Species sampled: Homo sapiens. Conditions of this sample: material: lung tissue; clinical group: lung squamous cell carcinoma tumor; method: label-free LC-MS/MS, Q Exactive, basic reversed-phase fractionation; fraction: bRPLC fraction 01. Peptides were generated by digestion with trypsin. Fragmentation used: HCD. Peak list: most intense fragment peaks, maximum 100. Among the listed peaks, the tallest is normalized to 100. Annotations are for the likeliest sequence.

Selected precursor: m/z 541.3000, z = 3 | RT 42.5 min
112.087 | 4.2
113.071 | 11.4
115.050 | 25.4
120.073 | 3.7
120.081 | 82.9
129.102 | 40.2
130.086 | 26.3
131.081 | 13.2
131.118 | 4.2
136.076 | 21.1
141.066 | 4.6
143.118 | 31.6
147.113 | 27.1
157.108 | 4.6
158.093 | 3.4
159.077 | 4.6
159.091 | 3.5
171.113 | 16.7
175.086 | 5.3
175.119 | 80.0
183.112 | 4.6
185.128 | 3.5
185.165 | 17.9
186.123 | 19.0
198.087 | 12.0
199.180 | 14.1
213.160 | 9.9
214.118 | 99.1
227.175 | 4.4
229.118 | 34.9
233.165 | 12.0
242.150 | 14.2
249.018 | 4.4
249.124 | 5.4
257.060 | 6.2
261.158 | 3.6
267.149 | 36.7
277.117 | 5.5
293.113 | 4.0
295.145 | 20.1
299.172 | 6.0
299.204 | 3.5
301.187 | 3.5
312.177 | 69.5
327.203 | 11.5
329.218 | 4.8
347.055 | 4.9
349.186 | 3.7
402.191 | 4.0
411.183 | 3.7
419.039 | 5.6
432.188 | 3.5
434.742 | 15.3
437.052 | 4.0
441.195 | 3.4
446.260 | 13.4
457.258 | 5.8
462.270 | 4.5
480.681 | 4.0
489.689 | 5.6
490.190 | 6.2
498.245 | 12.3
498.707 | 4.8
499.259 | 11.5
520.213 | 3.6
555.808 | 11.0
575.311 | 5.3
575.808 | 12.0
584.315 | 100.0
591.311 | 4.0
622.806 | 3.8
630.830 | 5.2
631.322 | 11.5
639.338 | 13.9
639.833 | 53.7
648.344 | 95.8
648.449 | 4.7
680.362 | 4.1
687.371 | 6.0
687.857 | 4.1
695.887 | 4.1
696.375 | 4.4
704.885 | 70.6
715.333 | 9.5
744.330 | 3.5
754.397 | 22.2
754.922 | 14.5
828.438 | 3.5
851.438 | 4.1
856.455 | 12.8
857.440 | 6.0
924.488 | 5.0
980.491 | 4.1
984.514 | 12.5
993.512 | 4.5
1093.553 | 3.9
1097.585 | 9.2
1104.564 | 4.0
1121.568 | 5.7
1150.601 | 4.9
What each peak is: 175.119 is y1+ | 312.177 is y2+ | 498.245 is y4+ | 434.742 is y7++ | 499.259 is y8++ | 555.808 is y9++ | 584.315 is y10++ | 648.344 is y11++ | 704.885 is y12++ | 115.050 is b1+ | 214.118 is b2+ | 327.203 is b3+ | 157.108 is y1-H2O+ | 158.093 is y1-NH3+ | 851.438 is y7-NH3+ | 980.491 is y8-NH3+ | 1150.601 is y10-NH3+ | 575.311 is y10-H2O++ | 575.808 is y10-NH3++ | 639.338 is y11-H2O++ | 639.833 is y11-NH3++ | 695.887 is y12-H2O++ | 696.375 is y12-NH3++ | 186.123 is a2+ | 299.204 is a3+ | 143.118 is int. GL-CO | 171.113 is int. GL | 185.165 is int. VI-CO | 213.160 is int. VI | 242.150 is int. IQ | 299.172 is int. IQG | 112.087 is imm. R-NH3
Peptide call: (+43.01)-AVIQGLETLRGEHR, 0.99
PTMs: carbamylation on the N-terminus | Chemical formula: C68H116N24O22 | Calculated monoisotopic mass: 1620.8696 Da | Precursor mass error: +5.3 ppm | Bond coverage: 10 of 13